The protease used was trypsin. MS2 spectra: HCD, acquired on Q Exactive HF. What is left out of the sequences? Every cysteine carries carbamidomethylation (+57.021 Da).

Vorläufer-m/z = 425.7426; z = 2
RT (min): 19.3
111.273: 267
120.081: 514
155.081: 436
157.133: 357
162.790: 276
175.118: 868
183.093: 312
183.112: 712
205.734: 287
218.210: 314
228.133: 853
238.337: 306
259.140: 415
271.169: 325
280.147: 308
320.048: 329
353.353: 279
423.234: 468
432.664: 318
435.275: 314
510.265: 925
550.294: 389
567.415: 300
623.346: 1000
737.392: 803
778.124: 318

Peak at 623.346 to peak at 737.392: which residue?
The observed gap, 114.046, agrees with the residue mass of asparagine (N), 114.043.

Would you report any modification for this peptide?
The answer is no.

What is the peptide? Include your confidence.
1. LNLSFTR (95%)

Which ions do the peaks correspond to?
120.081 imm. F, 175.118 y1, 228.133 b2, 259.140 y2-NH3, 423.234 y3, 510.265 y4, 623.346 y5, 737.392 y6

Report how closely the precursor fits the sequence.
Expected m/z 425.7427; deviation -0.2 ppm.